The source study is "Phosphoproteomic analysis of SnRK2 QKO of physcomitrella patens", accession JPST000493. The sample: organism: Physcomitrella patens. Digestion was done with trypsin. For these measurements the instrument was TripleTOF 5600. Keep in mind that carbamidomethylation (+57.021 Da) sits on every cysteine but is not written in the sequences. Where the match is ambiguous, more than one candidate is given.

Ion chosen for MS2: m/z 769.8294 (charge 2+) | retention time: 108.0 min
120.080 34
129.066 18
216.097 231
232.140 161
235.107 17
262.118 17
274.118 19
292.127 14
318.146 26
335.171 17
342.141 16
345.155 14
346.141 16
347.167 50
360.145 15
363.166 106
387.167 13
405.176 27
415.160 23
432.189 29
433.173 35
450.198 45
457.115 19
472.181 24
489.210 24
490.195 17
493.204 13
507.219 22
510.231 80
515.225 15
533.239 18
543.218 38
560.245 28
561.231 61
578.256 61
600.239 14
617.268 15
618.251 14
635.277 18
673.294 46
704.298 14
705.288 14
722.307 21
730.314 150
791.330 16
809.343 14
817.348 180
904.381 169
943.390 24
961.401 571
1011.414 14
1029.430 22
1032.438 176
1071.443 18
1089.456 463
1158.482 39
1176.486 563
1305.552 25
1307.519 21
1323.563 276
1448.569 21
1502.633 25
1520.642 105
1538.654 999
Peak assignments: {"F immonium": 120.080, "internal GA": 129.066, "b2": 216.097, "y2": 232.140, "internal FS": 235.107, "internal NF": 262.118, "internal FSG-H2O": 274.118, "internal FSG": 292.127, "a3": 335.171, "b3-H2O": 345.155, "b3-NH3": 346.141, "y3": 347.167, "b3": 363.166, "b4-H2O": 432.189, "b4-NH3": 433.173, "b4": 450.198, "b5-H2O": 489.210, "b5-NH3": 490.195, "y4-NH3": 493.204, "b5": 507.219, "y4": 510.231, "b6-H2O": 560.245, "b6-NH3": 561.231, "b6": 578.256, "b7-H2O": 617.268, "b7-NH3": 618.251, "b7": 635.277, "y5": 673.294, "b8-H2O": 704.298, "b8-NH3": 705.288, "b8": 722.307, "y6": 730.314, "b9-H2O": 791.330, "b9": 809.343, "y7": 817.348, "y8": 904.381, "y9-H2O": 943.390, "y9": 961.401, "b11-H2O": 1011.414, "b11": 1029.430, "y10": 1032.438, "y11-H2O": 1071.443, "y11": 1089.456, "y12-H2O": 1158.482, "y12": 1176.486, "y13-H2O": 1305.552, "b13": 1307.519, "y13": 1323.563, "precursor": 1538.654}
Hits:
1. TNFSGAGSSGYYDGR (0.99)
PTMs: none | Molecular formula: C65H91N19O25 | Explained intensity: 93% | Neutral mass: 1537.644 Da | Stretches of unproven order: T1-N2, G14-R15